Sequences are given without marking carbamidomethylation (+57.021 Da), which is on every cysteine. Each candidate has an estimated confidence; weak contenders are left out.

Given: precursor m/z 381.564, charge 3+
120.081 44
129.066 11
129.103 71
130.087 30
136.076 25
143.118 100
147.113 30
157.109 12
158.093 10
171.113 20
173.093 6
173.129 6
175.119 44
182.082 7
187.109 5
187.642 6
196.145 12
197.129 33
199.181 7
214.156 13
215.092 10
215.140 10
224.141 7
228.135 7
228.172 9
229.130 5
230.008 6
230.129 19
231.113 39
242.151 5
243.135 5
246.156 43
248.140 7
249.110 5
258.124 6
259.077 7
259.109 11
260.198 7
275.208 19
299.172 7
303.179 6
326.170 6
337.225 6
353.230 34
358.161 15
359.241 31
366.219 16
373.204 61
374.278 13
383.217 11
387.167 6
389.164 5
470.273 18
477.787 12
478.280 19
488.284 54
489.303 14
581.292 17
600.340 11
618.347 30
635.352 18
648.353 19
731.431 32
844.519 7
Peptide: AVQLLEDVKK
Certainty: 0.99
Other possibilities: none
Modified residues: none | Intensity explained: 38% | Bonds covered: 8 of 9 | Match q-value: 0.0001 | Protein: Cation-transporting P-type ATPase N-terminal domain-containing protein (CHLRE_06g263950v5, A0A2K3DMX7) | Position in protein: 497-506 | Neutral mass: 1141.670 Da | Stretches of unproven order: A1-V2
Matched peaks: 147.113 = y1 | 275.208 = y2 | 374.278 = y3 | 187.642 = y3(2+) | 489.303 = y4 | 618.347 = y5 | 731.431 = y6 | 366.219 = y6(2+) | 844.519 = y7 | 171.113 = b2 | 299.172 = b3 | 129.103 = y1-18 | 130.087 = y1-17 | 600.340 = y5-18 | 477.787 = y8-18(2+) | 478.280 = y8-17(2+) | 143.118 = a2 | 358.161 = internal LED

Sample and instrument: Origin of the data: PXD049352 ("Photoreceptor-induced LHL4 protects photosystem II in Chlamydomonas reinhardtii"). Derived from Chlamydomonas reinhardtii. Mildly lysed cells crosslinked with DMTMM, thylakoids purified and separated by BN-PAGE; LHL4 bands excised, re-crosslinked, in-gel digested; 180 min LC gradient, Orbitrap Exploris 480, stepped HCD, charge 3-8. The digesting enzyme was trypsin. The experiment used Orbitrap Exploris 480 as its mass spectrometer.